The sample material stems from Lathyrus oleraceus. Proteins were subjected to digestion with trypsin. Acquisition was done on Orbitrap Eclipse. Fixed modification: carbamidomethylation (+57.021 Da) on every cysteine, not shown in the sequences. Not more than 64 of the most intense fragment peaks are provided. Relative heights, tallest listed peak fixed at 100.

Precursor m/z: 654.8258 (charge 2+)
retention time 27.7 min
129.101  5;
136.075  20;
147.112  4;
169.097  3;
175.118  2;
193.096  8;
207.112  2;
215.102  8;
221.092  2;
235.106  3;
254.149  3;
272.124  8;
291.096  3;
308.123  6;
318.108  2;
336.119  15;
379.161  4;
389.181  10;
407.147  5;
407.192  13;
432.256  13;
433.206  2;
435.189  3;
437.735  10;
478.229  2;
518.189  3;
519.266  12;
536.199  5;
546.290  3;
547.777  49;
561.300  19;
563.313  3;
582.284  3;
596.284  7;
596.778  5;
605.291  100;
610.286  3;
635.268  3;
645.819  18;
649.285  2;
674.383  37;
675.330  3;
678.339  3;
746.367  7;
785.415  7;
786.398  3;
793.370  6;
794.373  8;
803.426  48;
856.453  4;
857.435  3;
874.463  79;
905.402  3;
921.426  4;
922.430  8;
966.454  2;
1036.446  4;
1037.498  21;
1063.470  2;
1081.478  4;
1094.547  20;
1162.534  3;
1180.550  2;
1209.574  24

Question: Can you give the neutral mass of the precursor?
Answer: The expression (m/z − 1.00728) × 2 evaluates to 1307.637 Da.

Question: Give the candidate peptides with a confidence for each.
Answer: VN[Deamidated]GYAEIEREK
Probability: 99%

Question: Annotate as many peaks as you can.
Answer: {"147.112": "y1", "432.256": "y3", "561.300": "y4", "674.383": "y5", "803.426": "y6", "874.463": "y7", "437.735": "y7^2+", "519.266": "y8^2+", "1094.547": "y9", "547.777": "y9^2+", "1209.574": "y10", "605.291": "y10^2+", "215.102": "b2", "272.124": "b3", "435.189": "b4", "635.268": "b6", "1162.534": "b10", "129.101": "y1-18", "785.415": "y6-18", "786.398": "y6-17", "856.453": "y7-18", "857.435": "y7-17", "596.284": "y10-18^2+", "596.778": "y10-17^2+", "407.192": "a4", "645.819": "parent-18^2+", "193.096": "GY-28 internal", "207.112": "YA-28 internal", "221.092": "GY internal", "235.106": "YA internal", "336.119": "N[Deamidated]GY internal", "136.075": "immonium Y"}